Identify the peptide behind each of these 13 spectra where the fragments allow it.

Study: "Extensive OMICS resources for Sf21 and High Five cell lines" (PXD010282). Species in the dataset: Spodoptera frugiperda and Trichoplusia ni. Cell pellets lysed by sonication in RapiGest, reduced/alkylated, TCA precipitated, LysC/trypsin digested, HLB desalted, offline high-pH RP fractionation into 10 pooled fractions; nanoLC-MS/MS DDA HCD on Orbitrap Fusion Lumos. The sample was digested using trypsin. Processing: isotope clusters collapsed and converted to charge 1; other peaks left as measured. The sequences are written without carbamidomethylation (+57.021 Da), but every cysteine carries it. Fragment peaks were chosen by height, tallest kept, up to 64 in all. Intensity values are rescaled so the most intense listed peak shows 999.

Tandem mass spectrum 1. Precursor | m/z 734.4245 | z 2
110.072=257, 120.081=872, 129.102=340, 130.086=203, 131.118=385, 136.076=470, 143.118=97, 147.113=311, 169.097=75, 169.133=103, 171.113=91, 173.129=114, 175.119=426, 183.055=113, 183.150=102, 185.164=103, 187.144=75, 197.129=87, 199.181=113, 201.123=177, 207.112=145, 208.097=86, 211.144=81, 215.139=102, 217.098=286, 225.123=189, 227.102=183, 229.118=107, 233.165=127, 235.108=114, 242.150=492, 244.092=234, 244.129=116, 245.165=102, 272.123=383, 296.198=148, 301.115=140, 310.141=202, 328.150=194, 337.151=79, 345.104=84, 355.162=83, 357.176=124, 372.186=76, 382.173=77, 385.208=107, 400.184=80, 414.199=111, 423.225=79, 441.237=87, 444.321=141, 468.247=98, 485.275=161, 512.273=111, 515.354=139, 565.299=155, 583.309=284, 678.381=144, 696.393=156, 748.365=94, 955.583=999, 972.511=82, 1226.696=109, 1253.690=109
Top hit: LQDGVPETIAALLK (confident, 99%)
Calculated mass: 1466.8344 Da | Precursor error: +0.0 ppm | Precursor neutral mass: 1466.834 Da
Peaks accounted for:
* 129.102 = y1-H2O
* 130.086 = y1-NH3
* 147.113 = y1
* 225.123 = b2-NH3
* 242.150 = b2
* 272.123 = internal-DGV
* 301.115 = internal-QDG
* 310.141 = internal-PET-H2O
* 328.150 = internal-PET
* 357.176 = b3
* 400.184 = internal-QDGV
* 414.199 = b4
* 441.237 = internal-PETI
* 444.321 = y4
* 512.273 = internal-PETIA
* 515.354 = y5
* 583.309 = internal-PETIAA
* 955.583 = y9
* 1226.696 = y12

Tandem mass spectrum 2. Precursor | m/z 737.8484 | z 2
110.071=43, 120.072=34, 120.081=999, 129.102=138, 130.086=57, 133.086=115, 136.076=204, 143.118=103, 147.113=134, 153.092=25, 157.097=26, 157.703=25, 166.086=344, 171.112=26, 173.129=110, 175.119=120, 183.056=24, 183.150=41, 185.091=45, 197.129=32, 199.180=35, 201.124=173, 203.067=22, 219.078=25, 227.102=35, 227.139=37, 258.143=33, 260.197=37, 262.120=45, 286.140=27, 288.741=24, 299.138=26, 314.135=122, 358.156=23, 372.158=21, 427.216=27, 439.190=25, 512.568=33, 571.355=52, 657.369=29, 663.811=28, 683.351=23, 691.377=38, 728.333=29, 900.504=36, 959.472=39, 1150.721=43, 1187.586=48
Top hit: no reliable match
Precursor neutral mass: 1473.682 Da

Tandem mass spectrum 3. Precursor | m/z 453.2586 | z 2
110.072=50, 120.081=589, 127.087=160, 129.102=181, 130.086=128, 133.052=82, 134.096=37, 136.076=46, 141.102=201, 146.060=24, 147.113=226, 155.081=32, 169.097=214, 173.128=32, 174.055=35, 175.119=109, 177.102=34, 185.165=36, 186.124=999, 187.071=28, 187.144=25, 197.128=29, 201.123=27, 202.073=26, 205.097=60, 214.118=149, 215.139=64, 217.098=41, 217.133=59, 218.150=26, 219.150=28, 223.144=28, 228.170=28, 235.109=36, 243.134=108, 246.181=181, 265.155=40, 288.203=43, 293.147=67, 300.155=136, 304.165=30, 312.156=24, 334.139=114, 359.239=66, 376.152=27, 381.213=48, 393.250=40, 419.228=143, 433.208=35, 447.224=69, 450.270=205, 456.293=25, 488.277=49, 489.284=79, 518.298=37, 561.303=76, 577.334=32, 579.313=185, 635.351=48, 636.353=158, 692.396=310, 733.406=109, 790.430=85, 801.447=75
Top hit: NVLEGFVK (confident, 98%)
Calculated mass: 904.5018 Da | Precursor error: +0.9 ppm | Precursor neutral mass: 904.503 Da
Peaks accounted for:
* 120.081 = imm. F
* 129.102 = y1-H2O
* 130.086 = y1-NH3
* 147.113 = y1
* 177.102 = internal-GF-CO
* 186.124 = a2
* 187.071 = internal-EG
* 205.097 = internal-GF
* 214.118 = b2
* 215.139 = internal-LE-CO
* 228.170 = y2-H2O
* 243.134 = internal-LE
* 246.181 = y2
* 300.155 = internal-LEG
* 304.165 = internal-GFV
* 334.139 = internal-EGF
* 393.250 = y3
* 433.208 = internal-EGFV
* 447.224 = internal-LEGF
* 450.270 = y4
* 561.303 = y5-H2O
* 579.313 = y5
* 692.396 = y6

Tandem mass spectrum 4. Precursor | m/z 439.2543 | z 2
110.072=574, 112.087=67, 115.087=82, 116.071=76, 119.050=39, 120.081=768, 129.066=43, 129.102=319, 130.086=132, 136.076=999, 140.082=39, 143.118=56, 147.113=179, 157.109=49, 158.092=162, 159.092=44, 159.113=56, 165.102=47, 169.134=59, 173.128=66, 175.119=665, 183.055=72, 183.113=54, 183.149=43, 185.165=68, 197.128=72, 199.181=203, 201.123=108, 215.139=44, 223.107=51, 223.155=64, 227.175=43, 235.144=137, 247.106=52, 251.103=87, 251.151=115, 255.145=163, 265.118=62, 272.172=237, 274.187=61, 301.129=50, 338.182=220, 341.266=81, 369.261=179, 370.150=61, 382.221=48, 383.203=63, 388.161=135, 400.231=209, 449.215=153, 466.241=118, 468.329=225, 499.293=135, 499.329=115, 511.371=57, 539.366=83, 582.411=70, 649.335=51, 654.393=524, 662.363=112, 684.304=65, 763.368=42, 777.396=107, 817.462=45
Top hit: no reliable match
Precursor neutral mass: 876.494 Da

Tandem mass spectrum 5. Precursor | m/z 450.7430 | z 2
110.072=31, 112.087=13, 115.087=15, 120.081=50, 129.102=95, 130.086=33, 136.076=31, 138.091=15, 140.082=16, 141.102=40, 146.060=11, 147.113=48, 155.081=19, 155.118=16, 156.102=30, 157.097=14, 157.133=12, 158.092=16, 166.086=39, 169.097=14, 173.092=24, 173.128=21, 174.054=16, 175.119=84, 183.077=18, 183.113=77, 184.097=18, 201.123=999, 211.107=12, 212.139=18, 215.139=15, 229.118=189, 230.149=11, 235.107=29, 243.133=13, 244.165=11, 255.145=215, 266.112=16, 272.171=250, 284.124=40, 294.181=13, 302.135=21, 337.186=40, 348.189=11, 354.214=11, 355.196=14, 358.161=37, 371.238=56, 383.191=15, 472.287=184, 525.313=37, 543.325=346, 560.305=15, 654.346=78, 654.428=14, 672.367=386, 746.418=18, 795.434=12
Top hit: DLEATVPR (fairly confident, 95%)
Calculated mass: 899.4712 Da | Precursor error: +0.2 ppm | Precursor neutral mass: 899.471 Da
Peaks accounted for:
* 112.087 = imm. R-NH3
* 155.081 = internal-AT-H2O
* 158.092 = y1-NH3
* 173.092 = internal-AT
* 175.119 = y1
* 201.123 = a2
* 211.107 = b2-H2O
* 215.139 = internal-LE-CO
* 229.118 = b2
* 243.133 = internal-LE
* 255.145 = y2-NH3
* 272.171 = y2
* 284.124 = internal-EAT-H2O
* 302.135 = internal-EAT
* 354.214 = y3-NH3
* 358.161 = b3
* 371.238 = y3
* 472.287 = y4
* 525.313 = y5-H2O
* 543.325 = y5
* 672.367 = y6

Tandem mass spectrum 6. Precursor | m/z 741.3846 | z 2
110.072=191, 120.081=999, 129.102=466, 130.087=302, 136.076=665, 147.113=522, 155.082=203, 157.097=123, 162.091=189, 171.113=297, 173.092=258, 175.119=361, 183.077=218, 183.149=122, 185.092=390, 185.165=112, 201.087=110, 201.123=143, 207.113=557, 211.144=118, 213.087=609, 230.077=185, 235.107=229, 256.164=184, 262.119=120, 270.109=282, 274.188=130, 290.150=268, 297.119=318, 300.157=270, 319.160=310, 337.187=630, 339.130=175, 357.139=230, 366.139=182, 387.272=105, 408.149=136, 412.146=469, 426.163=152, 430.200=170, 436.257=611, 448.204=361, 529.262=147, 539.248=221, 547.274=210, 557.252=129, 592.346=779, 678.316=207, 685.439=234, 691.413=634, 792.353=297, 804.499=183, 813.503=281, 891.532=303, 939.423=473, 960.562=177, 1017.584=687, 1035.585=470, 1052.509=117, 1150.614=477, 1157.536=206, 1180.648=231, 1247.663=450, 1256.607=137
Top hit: no reliable match
Precursor neutral mass: 1480.755 Da

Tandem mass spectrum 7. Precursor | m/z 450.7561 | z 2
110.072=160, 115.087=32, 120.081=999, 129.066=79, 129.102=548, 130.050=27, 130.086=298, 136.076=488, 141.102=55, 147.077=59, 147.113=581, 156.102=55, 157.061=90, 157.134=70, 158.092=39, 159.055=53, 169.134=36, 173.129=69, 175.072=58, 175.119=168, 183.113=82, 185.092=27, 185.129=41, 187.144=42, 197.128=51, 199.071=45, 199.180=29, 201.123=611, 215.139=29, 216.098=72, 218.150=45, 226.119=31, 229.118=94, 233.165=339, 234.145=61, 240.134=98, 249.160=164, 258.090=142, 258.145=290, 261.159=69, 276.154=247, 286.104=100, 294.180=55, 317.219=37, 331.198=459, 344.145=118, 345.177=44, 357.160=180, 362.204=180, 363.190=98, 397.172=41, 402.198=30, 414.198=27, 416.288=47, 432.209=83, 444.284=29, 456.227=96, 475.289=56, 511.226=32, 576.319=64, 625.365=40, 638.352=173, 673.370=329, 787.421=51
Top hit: IDDIIPSK (fairly confident, 95%)
Calculated mass: 899.4964 Da | Precursor error: +1.4 ppm | Precursor neutral mass: 899.498 Da
Peaks accounted for:
* 129.102 = y1-H2O
* 130.086 = y1-NH3
* 147.113 = y1
* 201.123 = a2
* 229.118 = b2
* 234.145 = y2
* 331.198 = y3
* 344.145 = b3
* 444.284 = y4
* 787.421 = y7

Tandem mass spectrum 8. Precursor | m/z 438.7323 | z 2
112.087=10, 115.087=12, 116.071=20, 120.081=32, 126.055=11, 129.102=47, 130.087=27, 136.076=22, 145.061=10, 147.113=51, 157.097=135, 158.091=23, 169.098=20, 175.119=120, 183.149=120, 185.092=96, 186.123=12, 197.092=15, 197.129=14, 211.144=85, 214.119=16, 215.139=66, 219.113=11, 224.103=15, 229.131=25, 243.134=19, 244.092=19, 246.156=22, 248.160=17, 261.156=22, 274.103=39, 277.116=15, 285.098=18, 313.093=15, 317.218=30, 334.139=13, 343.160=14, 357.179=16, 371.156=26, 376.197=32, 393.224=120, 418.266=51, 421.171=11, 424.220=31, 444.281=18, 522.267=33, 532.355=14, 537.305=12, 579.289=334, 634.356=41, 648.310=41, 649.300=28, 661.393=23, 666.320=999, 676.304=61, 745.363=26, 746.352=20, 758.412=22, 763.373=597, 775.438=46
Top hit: LPSGEFAR (confident, 99%)
Calculated mass: 875.4501 Da | Precursor error: -0.1 ppm | Precursor neutral mass: 875.450 Da
Peaks accounted for:
* 112.087 = imm. R-NH3
* 120.081 = imm. F
* 145.061 = internal-SG
* 157.097 = internal-PS-CO
* 158.091 = y1-NH3
* 175.119 = y1
* 183.149 = a2
* 185.092 = internal-PS
* 211.144 = b2
* 219.113 = internal-FA
* 229.131 = y2-NH3
* 246.156 = y2
* 274.103 = internal-SGE
* 277.116 = internal-EF
* 334.139 = internal-GEF
* 371.156 = internal-PSGE
* 376.197 = y3-NH3
* 393.224 = y3
* 421.171 = internal-SGEF
* 522.267 = y4
* 579.289 = y5
* 648.310 = y6-H2O
* 649.300 = y6-NH3
* 666.320 = y6
* 745.363 = y7-H2O
* 746.352 = y7-NH3
* 763.373 = y7

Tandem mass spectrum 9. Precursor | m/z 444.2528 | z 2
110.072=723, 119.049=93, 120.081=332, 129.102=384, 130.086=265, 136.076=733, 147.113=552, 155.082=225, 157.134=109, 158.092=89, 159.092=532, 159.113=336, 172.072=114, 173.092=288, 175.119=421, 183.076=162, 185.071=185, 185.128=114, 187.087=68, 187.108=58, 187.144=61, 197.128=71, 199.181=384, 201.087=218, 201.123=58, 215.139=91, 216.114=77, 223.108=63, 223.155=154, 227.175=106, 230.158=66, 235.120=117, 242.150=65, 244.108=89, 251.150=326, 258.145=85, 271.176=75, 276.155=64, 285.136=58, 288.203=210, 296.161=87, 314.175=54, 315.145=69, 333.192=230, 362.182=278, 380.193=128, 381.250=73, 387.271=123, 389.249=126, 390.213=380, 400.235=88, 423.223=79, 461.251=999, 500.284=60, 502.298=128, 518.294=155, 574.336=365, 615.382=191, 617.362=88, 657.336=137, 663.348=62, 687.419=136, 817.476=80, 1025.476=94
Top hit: EALIAGWK (confident, 98%)
Calculated mass: 886.4913 Da | Precursor error: -0.2 ppm | Precursor neutral mass: 886.491 Da
Peaks accounted for:
* 129.102 = y1-H2O
* 130.086 = y1-NH3
* 147.113 = y1
* 159.092 = imm. W
* 173.092 = a2
* 183.076 = b2-H2O
* 201.087 = b2
* 242.150 = internal-IAG
* 296.161 = b3-H2O
* 314.175 = b3
* 315.145 = internal-AGW
* 333.192 = y2
* 390.213 = y3
* 461.251 = y4
* 574.336 = y5
* 687.419 = y6

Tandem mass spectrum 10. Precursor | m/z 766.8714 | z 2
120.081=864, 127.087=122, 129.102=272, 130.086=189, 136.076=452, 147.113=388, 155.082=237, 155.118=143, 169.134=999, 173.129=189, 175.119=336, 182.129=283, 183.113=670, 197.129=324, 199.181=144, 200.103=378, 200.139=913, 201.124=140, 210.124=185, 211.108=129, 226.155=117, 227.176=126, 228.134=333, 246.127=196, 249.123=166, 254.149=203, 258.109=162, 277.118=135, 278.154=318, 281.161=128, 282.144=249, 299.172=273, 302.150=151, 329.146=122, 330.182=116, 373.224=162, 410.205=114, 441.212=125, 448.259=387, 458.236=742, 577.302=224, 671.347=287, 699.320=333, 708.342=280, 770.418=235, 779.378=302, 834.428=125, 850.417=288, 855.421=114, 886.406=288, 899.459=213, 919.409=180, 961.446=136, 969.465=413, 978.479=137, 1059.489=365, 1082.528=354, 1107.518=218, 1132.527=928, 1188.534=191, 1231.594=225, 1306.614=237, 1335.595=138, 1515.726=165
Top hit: FGPVYNRPPEEID (fairly confident, 85%)
Calculated mass: 1531.7307 Da | Precursor error: -1.6 ppm | Precursor neutral mass: 1531.728 Da
Peaks accounted for:
* 120.081 = imm. F
* 136.076 = imm. Y
* 302.150 = b3
* 699.320 = y6
* 834.428 = b7
* 855.421 = y7
* 969.465 = y8
* 1132.527 = y9
* 1231.594 = y10

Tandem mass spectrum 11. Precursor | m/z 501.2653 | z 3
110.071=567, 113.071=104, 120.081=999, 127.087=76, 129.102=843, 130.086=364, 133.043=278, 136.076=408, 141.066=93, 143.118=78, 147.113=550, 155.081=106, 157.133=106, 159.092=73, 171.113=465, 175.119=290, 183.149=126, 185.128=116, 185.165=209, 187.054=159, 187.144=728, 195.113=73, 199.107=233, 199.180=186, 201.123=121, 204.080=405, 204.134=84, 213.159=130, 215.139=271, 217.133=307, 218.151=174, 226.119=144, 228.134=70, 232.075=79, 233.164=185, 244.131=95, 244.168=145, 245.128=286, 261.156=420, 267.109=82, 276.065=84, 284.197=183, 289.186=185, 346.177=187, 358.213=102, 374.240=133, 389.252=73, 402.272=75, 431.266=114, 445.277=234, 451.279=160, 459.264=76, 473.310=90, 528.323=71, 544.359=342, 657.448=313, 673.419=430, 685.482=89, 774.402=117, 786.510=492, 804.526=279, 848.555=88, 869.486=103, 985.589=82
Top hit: CAGVEHYLVAIAAK (fairly confident, 95%)
Calculated mass: 1500.7759 Da | Precursor error: -1.2 ppm | Precursor neutral mass: 1500.774 Da
Peaks accounted for:
* 110.071 = imm. H
* 129.102 = y1-H2O
* 130.086 = y1-NH3
* 133.043 = a1
* 136.076 = imm. Y
* 147.113 = y1
* 201.123 = y2-NH3
* 204.080 = a2
* 218.151 = y2
* 228.134 = internal-AGV
* 232.075 = b2
* 284.197 = internal-LVA
* 289.186 = y3
* 402.272 = y4
* 473.310 = y5
* 985.589 = y9

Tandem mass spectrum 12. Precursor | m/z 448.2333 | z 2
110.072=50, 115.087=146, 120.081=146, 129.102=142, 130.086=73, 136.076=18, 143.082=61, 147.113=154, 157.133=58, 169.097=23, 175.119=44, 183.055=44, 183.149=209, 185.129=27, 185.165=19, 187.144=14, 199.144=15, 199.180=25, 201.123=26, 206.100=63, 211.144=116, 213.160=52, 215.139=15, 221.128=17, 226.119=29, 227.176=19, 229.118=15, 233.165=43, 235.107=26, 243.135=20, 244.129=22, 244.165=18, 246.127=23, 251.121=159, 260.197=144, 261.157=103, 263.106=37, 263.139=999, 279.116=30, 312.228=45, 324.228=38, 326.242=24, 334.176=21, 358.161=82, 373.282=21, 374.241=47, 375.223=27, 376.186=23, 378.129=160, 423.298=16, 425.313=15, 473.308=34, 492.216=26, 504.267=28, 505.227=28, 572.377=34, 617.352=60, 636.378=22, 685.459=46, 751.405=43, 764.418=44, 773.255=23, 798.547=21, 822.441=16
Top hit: MFIEDIK (fairly confident, 95%)
Calculated mass: 894.4521 Da | Precursor error: -0.0 ppm | Precursor neutral mass: 894.452 Da
Peaks accounted for:
* 120.081 = imm. F
* 129.102 = y1-H2O
* 130.086 = y1-NH3
* 147.113 = y1
* 251.121 = a2
* 260.197 = y2
* 279.116 = b2
* 358.161 = internal-IED
* 375.223 = y3
* 504.267 = y4
* 505.227 = internal-FIED
* 617.352 = y5
* 764.418 = y6

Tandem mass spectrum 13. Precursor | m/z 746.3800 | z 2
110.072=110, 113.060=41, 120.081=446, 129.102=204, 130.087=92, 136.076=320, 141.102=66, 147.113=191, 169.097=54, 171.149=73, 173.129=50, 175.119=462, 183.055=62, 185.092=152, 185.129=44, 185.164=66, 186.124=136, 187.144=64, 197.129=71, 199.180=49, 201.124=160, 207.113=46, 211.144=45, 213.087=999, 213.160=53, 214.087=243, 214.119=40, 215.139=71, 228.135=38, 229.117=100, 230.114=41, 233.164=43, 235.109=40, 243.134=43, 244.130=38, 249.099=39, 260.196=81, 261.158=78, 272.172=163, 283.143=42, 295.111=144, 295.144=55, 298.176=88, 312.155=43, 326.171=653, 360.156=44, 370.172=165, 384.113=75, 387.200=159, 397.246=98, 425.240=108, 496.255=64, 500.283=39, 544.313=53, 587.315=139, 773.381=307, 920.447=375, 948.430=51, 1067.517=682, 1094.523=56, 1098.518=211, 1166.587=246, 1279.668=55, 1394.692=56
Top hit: unknown
Precursor neutral mass: 1490.745 Da